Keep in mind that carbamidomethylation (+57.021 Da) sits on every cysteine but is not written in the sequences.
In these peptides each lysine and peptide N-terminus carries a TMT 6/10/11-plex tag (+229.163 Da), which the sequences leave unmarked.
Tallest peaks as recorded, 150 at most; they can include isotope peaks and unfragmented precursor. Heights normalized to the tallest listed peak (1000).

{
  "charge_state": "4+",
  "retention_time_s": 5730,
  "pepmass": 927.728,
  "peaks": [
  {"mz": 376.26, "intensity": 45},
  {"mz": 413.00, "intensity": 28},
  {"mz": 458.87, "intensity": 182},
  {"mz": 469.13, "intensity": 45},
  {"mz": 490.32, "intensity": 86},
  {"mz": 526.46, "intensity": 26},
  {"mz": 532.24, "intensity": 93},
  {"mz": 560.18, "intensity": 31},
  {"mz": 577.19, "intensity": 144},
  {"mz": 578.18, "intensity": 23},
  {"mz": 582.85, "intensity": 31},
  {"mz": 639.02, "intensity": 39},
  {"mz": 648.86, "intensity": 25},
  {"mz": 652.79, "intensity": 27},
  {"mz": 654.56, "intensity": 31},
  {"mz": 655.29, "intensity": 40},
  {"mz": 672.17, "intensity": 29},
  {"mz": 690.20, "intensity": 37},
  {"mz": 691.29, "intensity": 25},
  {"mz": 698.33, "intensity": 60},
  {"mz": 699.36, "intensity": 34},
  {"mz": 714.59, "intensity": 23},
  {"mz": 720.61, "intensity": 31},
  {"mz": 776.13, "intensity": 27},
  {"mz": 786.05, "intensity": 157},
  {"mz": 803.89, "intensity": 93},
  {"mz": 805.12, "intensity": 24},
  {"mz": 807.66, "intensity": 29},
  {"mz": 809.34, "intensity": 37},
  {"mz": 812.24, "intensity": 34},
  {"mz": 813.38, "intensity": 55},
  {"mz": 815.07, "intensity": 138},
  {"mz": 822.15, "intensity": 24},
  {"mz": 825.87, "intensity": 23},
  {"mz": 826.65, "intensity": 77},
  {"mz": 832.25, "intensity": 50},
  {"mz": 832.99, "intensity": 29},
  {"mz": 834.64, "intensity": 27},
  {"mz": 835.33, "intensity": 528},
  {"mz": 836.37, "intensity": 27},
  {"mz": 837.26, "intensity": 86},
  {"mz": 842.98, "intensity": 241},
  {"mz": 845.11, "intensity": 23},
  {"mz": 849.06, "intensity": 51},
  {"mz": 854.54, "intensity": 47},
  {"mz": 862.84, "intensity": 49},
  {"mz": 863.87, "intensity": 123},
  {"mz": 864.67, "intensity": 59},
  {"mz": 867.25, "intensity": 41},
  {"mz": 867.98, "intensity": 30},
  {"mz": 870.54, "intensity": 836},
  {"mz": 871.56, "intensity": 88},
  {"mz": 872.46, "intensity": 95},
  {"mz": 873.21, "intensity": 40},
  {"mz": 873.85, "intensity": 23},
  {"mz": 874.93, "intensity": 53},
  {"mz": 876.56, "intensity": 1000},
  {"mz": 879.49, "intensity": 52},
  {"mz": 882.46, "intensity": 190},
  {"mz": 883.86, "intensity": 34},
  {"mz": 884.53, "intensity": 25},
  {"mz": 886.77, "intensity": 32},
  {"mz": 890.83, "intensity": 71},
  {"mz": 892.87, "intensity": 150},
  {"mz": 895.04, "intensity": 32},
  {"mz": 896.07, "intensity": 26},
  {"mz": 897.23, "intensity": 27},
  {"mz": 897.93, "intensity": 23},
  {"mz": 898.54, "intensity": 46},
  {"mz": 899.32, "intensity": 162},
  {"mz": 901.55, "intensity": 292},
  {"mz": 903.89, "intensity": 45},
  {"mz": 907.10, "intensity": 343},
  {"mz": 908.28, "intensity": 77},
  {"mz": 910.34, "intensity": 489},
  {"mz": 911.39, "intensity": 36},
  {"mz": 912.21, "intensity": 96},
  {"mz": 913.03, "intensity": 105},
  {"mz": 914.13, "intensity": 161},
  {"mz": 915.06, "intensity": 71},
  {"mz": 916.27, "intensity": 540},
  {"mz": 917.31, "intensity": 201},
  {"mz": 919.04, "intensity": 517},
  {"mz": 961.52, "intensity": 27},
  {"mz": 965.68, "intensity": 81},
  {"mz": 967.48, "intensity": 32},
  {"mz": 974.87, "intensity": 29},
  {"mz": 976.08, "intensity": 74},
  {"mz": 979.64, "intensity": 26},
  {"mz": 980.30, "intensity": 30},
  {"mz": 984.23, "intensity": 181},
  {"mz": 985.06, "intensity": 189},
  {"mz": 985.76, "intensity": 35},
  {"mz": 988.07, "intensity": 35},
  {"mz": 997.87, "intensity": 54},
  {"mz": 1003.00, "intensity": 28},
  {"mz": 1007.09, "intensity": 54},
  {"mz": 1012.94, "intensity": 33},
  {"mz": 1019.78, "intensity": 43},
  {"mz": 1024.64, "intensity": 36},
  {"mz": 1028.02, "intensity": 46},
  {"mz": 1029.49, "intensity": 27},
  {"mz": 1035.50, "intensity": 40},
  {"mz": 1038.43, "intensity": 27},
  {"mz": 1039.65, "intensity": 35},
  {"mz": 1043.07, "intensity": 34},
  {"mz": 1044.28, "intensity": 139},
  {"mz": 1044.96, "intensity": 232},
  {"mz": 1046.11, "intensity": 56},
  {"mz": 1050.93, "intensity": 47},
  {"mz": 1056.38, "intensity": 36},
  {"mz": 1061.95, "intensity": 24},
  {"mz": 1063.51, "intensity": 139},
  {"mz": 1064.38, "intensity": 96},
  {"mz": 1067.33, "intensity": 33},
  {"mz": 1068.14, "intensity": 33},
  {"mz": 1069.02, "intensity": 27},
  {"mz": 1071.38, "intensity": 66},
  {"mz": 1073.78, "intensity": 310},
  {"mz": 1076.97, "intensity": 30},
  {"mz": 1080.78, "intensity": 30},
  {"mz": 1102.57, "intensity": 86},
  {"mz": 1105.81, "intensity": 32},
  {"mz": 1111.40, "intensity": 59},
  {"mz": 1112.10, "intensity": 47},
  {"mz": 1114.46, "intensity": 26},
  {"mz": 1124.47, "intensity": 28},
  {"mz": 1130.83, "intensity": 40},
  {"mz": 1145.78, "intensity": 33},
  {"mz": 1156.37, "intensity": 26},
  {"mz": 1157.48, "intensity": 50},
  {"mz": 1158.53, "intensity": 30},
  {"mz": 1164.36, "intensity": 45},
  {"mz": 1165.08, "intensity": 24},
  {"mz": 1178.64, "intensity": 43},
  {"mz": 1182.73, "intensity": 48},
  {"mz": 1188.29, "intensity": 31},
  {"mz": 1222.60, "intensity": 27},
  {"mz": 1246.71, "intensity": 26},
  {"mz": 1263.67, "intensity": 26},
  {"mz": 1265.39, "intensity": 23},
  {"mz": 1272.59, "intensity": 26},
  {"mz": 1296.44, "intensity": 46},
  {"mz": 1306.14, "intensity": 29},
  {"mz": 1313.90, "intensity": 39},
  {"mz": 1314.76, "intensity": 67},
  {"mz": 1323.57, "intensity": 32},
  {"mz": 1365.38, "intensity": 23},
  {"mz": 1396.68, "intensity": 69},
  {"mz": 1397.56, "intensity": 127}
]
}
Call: FNVLHWHIVDDQSFPYQSTTFPELSNK, probability 0.99
Modifications: only the fixed ones
Molecular formula: C167[13C]8H253N39[15N]2O48
Explained intensity: 24%
Protein match: Beta-hexosaminidase subunit beta (Hexb, P20060)
Neutral mass: 3706.883 Da
Order taken from the database: F1-F14, P15-Q17, P22-L24, N26-K27
Assignments:
m/z 870.54: y13++
m/z 916.27: y6
m/z 917.31: y6 M+1
m/z 882.46: b20+++
m/z 458.87: y6++
m/z 984.23: b14++
m/z 899.32: y6-NH3
m/z 786.05: b17+++
m/z 577.19: y3
m/z 1063.51: y7
m/z 815.07: b18+++
m/z 1064.38: y7 M+1
m/z 532.24: y7++
m/z 490.32: y2
m/z 578.18: y3 M+1

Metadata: Sample organism: Mus musculus. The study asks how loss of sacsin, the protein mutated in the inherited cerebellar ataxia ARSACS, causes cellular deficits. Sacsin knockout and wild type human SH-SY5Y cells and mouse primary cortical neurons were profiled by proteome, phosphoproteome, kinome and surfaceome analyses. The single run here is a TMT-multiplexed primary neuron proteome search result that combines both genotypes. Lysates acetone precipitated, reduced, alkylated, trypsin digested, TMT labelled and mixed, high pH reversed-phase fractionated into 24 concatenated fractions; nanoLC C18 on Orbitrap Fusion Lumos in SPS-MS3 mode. The peptides come from proteins digested with trypsin. Which fragmentation method? CID. Low-resolution MS/MS; allow 0.5 m/z on fragment masses.